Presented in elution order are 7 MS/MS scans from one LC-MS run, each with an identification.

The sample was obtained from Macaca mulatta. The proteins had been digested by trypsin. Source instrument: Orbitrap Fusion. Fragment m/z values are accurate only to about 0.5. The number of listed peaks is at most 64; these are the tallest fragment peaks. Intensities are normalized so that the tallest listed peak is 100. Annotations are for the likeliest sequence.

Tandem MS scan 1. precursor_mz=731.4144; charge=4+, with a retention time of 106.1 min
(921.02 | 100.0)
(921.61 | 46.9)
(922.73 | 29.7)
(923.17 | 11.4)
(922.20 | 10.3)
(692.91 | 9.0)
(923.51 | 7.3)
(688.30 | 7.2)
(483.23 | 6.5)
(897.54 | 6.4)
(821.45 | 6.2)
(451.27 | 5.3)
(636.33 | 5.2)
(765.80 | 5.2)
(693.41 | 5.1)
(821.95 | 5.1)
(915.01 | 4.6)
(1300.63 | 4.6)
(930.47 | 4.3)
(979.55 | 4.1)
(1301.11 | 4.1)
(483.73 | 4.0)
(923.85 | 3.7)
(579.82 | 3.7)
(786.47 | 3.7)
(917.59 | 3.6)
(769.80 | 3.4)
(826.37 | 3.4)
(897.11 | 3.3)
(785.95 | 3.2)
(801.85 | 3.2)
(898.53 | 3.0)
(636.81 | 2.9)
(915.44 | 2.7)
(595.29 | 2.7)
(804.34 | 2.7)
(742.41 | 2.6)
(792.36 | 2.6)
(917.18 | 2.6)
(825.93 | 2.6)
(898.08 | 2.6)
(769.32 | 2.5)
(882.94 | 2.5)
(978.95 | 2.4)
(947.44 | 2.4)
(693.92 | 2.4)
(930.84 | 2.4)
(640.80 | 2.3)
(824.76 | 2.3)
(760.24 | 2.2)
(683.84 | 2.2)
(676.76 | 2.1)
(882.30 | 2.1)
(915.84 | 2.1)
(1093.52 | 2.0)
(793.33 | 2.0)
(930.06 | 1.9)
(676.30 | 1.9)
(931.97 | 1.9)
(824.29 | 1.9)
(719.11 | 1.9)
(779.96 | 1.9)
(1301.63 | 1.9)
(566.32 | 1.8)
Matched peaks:
| m/z | ion |
|---|---|
| 566.32 | y2+ |
| 640.80 | y7++ |
| 825.93 | y10++ |
| 692.91 | b6++ |
| 821.45 | b8++ |
Putative IDs:
1) [TMTpro]-K[TMTpro]YEELLWAWEGWRDK[TMTpro] picked at isotope +1 (prob. 90%)

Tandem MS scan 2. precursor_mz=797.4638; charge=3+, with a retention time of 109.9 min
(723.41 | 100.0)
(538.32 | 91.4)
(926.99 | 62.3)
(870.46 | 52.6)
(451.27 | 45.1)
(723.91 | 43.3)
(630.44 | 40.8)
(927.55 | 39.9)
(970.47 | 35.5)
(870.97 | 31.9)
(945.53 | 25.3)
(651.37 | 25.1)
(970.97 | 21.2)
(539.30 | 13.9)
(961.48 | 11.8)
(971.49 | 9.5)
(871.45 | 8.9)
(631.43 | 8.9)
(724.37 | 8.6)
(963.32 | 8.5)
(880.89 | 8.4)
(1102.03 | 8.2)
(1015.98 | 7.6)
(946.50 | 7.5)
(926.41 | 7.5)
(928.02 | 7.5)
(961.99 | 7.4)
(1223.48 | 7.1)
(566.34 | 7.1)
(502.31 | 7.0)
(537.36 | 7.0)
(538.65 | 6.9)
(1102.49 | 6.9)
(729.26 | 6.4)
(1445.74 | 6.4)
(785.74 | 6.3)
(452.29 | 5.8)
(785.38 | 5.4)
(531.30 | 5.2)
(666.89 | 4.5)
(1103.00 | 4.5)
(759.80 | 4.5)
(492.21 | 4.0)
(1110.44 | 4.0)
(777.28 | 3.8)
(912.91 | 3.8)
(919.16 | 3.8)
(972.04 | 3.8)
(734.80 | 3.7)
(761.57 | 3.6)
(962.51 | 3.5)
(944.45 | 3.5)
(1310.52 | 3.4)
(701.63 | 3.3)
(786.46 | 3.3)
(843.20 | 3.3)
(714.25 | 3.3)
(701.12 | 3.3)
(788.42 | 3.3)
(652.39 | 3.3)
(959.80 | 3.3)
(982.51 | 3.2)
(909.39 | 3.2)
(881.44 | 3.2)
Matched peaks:
| m/z | ion |
|---|---|
| 451.27 | y1+ |
| 538.32 | y2+ |
| 651.37 | y3+ |
| 945.53 | y5+ |
| 880.89 | y12++ |
| 531.30 | b2+ |
| 630.44 | b3+ |
| 666.89 | b9++ |
| 1445.74 | b10+ |
| 723.41 | b10++ |
| 870.46 | b12++ |
| 926.99 | b13++ |
| 970.47 | b14++ |
| 961.48 | b14-H2O++ or a6+ |
| 452.29 | y1+ 13C |
| 631.43 | b3+ 13C |
| 652.39 | y3+ 13C |
| 946.50 | y5+ 13C |
Putative IDs:
1) [TMTpro]-IIVPM[Oxidation]DTQNIFFISK[TMTpro] (prob. 99%)

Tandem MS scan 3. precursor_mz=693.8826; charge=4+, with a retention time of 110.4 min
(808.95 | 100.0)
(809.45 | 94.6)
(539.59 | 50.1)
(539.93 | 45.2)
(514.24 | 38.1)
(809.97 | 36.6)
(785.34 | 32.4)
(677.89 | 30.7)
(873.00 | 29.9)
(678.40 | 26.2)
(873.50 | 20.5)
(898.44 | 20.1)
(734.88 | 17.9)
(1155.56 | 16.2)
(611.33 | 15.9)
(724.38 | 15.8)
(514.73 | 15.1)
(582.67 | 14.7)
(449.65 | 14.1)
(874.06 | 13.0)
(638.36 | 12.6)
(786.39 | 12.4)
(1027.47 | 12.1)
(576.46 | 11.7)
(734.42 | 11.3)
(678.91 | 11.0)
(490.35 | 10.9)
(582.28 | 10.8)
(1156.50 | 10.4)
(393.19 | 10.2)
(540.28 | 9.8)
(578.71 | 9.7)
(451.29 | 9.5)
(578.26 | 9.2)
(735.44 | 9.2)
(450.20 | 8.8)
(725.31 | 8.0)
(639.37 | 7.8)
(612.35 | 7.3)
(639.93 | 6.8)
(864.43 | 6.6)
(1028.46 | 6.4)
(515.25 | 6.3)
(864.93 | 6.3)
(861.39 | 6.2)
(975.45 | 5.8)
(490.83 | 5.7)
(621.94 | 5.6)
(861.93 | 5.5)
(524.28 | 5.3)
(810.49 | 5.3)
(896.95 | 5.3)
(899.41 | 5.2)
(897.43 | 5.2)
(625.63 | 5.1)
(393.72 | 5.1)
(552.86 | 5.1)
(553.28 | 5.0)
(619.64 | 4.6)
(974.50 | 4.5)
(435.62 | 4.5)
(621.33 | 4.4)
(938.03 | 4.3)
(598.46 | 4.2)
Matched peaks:
| m/z | ion |
|---|---|
| 451.29 | y1+ |
| 598.46 | y2+ |
| 490.35 | y5++ |
| 808.95 | y11++ |
| 539.59 | y11+++ |
| 873.00 | y12++ |
| 638.36 | b2+ |
| 785.34 | b3+ |
| 393.19 | b3++ |
| 898.44 | b4+ |
| 1027.47 | b5+ |
| 514.24 | b5++ |
| 1155.56 | b6+ |
| 861.39 | b11++ |
| 896.95 | b12++ |
| 678.40 | y3-NH3+ |
| 786.39 | b3+ 13C |
| 899.41 | b4+ 13C |
| 1028.46 | b5+ 13C |
| 1156.50 | b6+ 13C |
Putative IDs:
1) [TMTpro]-WFM[Oxidation]LEQPEIQVAHFPFK[TMTpro] picked at isotope +1 (prob. 98%)

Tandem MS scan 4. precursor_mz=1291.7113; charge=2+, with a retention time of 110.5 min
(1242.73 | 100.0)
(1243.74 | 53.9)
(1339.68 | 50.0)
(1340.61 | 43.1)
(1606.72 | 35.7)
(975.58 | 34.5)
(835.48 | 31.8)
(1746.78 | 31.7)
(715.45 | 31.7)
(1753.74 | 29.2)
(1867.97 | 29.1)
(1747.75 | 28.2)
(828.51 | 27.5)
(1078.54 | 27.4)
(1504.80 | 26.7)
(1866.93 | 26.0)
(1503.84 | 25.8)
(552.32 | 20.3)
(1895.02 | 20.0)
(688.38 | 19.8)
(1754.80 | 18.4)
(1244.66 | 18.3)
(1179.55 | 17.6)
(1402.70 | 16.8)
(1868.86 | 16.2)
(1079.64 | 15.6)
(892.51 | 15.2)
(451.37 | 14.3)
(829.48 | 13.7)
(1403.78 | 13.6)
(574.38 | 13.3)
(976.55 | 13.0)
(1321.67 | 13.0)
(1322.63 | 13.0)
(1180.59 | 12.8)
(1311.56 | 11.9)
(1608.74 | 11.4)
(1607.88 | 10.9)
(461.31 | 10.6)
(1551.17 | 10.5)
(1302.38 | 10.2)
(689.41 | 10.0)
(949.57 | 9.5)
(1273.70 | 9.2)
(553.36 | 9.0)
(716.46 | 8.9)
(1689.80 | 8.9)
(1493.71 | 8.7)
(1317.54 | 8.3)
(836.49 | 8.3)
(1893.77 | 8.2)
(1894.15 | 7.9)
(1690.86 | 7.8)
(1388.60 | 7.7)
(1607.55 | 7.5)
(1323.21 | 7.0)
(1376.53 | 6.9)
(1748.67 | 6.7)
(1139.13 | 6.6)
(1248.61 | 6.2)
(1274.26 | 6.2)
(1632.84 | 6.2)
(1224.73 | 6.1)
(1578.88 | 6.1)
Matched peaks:
| m/z | ion |
|---|---|
| 451.37 | y1+ |
| 552.32 | y2+ |
| 715.45 | y3+ |
| 828.51 | y4+ |
| 975.58 | y5+ |
| 1242.73 | y8+ |
| 1402.70 | y9+ |
| 1503.84 | y10+ |
| 1632.84 | y11+ |
| 1689.80 | y12+ |
| 1746.78 | y13+ |
| 461.31 | b2+ |
| 574.38 | b3+ |
| 688.38 | b4+ |
| 835.48 | b5+ |
| 892.51 | b6+ |
| 949.57 | b7+ |
| 1078.54 | b8+ |
| 1179.55 | b9+ |
| 1339.68 | b10+ |
| 1493.71 | b12+ |
| 1606.72 | b13+ |
| 1753.74 | b14+ |
| 1866.93 | b15+ |
| 1224.73 | y8-H2O+ |
| 1321.67 | b10-H2O+ |
| 1578.88 | a13+ |
| 553.36 | y2+ 13C |
| 689.41 | b4+ 13C |
| 716.46 | y3+ 13C |
| 829.48 | y4+ 13C |
| 836.49 | b5+ 13C |
| 976.55 | y5+ 13C |
| 1079.64 | b8+ 13C |
| 1180.59 | b9+ 13C |
| 1243.74 | y8+ 13C |
| 1340.61 | b10+ 13C |
| 1403.78 | y9+ 13C |
| 1504.80 | y10+ 13C |
| 1607.55 | b13+ 13C |
| 1690.86 | y12+ 13C |
| 1747.75 | y13+ 13C |
| 1754.80 | b14+ 13C |
| 1867.97 | b15+ 13C |
Putative IDs:
1) [TMTpro]-GVLNFGGETC[Carbamidomethyl]PGLFLYTK[TMTpro] picked at isotope +1 (prob. 99%)

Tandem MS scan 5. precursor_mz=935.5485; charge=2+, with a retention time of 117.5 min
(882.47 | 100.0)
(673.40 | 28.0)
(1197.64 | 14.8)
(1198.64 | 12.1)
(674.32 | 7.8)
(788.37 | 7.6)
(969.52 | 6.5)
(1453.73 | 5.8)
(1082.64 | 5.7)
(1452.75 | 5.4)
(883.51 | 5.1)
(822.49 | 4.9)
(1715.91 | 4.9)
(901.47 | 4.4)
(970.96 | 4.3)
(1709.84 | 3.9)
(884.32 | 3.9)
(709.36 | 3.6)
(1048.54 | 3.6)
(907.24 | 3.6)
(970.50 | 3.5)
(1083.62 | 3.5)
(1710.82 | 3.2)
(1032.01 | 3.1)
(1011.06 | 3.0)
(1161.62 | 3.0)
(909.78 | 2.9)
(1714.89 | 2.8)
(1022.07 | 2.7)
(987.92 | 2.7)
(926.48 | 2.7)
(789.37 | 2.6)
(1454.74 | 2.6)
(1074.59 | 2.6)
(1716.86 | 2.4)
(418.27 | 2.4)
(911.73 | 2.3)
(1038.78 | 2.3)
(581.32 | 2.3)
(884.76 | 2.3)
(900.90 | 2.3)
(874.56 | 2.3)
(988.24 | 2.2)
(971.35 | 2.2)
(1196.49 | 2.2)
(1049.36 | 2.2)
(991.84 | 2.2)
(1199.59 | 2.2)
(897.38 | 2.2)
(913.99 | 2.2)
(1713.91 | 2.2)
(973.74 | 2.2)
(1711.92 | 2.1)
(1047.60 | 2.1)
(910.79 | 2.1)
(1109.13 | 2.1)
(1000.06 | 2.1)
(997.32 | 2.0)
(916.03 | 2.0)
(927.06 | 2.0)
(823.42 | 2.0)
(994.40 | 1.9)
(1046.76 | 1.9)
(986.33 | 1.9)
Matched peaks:
| m/z | ion |
|---|---|
| 673.40 | y6+ |
| 788.37 | y7+ |
| 901.47 | y8+ |
| 1048.54 | y9+ |
| 1161.62 | y10+ |
| 1452.75 | y12+ |
| 418.27 | b1+ |
| 581.32 | b2+ |
| 709.36 | b3+ |
| 822.49 | b4+ |
| 969.52 | b5+ |
| 1082.64 | b6+ |
| 1197.64 | b7+ |
| 926.48 | prec-H2O++ |
| 674.32 | y6+ 13C |
| 789.37 | y7+ 13C |
| 823.42 | b4+ 13C |
| 970.50 | b5+ 13C |
| 1049.36 | y9+ 13C |
| 1083.62 | b6+ 13C |
| 1198.64 | b7+ 13C |
Putative IDs:
1) [TMTpro]-IYQLFLN[Deamidated]GNLLTR (prob. 95%)

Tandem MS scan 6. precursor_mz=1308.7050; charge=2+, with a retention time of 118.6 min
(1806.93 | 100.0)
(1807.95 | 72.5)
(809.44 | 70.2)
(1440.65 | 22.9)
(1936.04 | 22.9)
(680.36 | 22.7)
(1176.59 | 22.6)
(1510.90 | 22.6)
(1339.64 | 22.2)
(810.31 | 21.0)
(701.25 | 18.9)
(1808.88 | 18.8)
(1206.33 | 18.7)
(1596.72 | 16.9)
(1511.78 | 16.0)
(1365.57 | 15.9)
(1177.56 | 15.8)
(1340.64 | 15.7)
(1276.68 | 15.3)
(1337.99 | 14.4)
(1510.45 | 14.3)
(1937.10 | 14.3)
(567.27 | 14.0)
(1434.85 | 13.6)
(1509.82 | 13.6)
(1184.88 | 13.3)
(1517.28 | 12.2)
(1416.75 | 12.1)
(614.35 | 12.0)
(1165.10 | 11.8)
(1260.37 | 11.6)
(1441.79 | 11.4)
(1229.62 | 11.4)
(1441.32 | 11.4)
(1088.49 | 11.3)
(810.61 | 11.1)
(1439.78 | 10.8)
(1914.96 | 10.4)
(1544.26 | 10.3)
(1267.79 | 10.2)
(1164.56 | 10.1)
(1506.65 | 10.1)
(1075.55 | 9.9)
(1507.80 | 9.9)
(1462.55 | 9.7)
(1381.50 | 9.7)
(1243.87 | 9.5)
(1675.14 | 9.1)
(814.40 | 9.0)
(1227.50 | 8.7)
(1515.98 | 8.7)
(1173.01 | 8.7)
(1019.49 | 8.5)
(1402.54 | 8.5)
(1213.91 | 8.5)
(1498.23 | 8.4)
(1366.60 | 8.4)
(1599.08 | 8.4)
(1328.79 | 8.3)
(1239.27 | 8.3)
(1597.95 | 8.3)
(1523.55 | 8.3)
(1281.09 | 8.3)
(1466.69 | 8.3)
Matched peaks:
| m/z | ion |
|---|---|
| 614.35 | y2+ |
| 701.25 | y3+ |
| 814.40 | y4+ |
| 1075.55 | y6+ |
| 1176.59 | y7+ |
| 1339.64 | y8+ |
| 1509.82 | y10+ |
| 1596.72 | y11+ |
| 1806.93 | y13+ |
| 1936.04 | y14+ |
| 567.27 | b2+ |
| 680.36 | b3+ |
| 809.44 | b4+ |
| 1019.49 | b6+ |
| 1276.68 | b9+ |
| 1439.78 | b10+ |
| 1914.96 | b14+ |
| 1088.49 | b7-H2O+ |
| 810.31 | b4+ 13C |
| 1177.56 | y7+ 13C |
| 1340.64 | y8+ 13C |
| 1807.95 | y13+ 13C |
| 1937.10 | y14+ 13C |
Putative IDs:
1) [TMTpro]-DFLEPLSGLYTC[Carbamidomethyl]TLSYK[TMTpro] picked at isotope +1 (prob. 99%)

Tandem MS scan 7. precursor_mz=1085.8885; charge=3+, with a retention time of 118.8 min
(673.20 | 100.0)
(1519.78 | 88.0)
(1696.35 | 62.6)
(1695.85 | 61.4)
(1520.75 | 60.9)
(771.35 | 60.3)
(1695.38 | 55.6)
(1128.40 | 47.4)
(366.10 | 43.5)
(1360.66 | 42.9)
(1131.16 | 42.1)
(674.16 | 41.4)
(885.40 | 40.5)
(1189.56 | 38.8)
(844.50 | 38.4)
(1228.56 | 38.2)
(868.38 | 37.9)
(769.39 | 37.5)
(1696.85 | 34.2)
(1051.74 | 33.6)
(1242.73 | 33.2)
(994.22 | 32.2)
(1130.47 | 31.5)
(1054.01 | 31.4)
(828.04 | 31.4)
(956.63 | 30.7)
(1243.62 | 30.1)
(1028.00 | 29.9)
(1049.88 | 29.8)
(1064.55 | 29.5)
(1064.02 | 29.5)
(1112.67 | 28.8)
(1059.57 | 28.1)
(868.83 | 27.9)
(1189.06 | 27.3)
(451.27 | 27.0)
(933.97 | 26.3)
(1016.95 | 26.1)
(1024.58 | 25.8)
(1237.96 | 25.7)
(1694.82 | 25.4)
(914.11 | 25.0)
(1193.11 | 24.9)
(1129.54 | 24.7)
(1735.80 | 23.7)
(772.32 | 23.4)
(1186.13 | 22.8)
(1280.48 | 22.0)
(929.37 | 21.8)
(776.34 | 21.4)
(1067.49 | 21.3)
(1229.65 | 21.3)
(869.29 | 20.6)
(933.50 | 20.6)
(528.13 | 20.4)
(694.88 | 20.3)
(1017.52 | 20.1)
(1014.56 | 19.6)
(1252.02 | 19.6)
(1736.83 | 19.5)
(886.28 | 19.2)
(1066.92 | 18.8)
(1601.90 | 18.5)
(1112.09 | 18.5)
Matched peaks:
| m/z | ion |
|---|---|
| 771.35 | y6+ |
| 885.40 | y7+ |
| 1128.40 | y9+ |
| 776.34 | y13++ |
| 1735.80 | y15+ |
| 868.38 | y15++ |
| 933.97 | y16++ |
| 769.39 | b4+ |
| 694.88 | b9++ |
| 1519.78 | b10+ |
| 1014.56 | b15++ |
| 1064.55 | b16++ |
| 1242.73 | b19++ |
| 1112.67 | y19-H2O++ |
| 772.32 | y6+ 13C |
| 886.28 | y7+ 13C |
| 1129.54 | y9+ 13C |
| 1520.75 | b10+ 13C |
| 1736.83 | y15+ 13C |
Putative IDs:
1) [TMTpro]-TSIYPFLDFMPSPQVVGWNPC[Carbamidomethyl]LEPR picked at isotope +1 (prob. 90%)